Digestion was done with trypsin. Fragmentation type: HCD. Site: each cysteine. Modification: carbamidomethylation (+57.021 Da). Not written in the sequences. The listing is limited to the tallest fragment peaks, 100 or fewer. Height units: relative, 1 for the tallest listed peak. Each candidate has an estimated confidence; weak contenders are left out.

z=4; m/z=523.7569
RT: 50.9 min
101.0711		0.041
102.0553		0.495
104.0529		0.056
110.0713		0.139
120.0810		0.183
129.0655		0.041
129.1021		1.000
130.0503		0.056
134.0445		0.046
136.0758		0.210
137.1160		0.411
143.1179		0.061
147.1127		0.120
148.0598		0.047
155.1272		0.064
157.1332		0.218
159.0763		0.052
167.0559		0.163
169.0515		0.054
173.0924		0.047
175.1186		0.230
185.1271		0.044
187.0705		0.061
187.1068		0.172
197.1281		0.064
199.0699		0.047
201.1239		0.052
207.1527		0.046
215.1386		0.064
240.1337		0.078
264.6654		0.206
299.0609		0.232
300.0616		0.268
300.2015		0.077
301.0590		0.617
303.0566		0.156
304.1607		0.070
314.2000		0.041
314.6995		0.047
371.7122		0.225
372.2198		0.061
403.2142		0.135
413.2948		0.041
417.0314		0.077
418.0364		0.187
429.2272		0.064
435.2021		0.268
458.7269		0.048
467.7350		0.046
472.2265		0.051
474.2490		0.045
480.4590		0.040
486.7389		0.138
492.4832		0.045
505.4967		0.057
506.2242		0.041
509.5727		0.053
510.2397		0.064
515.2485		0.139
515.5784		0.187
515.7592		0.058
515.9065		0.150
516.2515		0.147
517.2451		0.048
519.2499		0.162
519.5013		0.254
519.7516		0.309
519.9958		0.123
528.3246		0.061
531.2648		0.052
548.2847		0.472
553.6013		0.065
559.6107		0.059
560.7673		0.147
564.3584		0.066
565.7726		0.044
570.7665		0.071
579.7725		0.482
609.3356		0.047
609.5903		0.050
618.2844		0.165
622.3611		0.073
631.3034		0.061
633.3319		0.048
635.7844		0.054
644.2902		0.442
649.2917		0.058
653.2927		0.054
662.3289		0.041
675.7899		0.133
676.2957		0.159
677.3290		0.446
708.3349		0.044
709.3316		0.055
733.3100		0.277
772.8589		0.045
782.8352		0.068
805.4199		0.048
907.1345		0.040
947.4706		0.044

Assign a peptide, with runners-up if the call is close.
{"RKKDVDDDGEEKELMER": 0.99}

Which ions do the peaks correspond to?
  102.0553 imm. E
  104.0529 imm. M
  159.0763 int. GE-CO
  175.1186 y1
  187.0705 int. GE
  207.1527 b3²⁺
  264.6654 b4²⁺
  304.1607 y2
  314.2000 b5²⁺
  371.7122 b6²⁺
  372.2198 int. KKD
  403.2142 y6²⁺
  413.2948 b3
  429.2272 b7²⁺
  435.2021 y3
  458.7269 y7-H2O²⁺
  467.7350 y7²⁺
  486.7389 b8²⁺
  515.2485 b9²⁺
  515.5784 b13³⁺
  519.2499 precursor-H2O⁴⁺
  519.5013 precursor-NH3⁴⁺
  519.7516 precursor-NH3⁴⁺ iso1
  528.3246 b4
  531.2648 y4-NH3
  548.2847 y4
  560.7673 y9²⁺
  570.7665 b10-H2O²⁺
  579.7725 b10²⁺
  618.2844 y10²⁺
  635.7844 b11-NH3²⁺
  644.2902 b11²⁺
  675.7899 y11²⁺
  676.2957 y11²⁺ iso1
  677.3290 y5
  708.3349 b12²⁺
  733.3100 y12²⁺
  772.8589 b13²⁺
  782.8352 y13²⁺
  805.4199 y6

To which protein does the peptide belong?
ATP-binding cassette sub-family F member 1 (ABCF1, Q8NE71), residues 84 to 100.

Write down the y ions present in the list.
y1, y2, y3, y4, y5, y6, y7, y9, y10, y11, y12 and y13.

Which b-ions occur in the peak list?
b3, b4, b5, b6, b7, b8, b9, b10, b11, b12 and b13.

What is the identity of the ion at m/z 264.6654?
m/z 264.6654 is labelled b4²⁺, which refers to the first 4 residues (RKKD), charge 2+.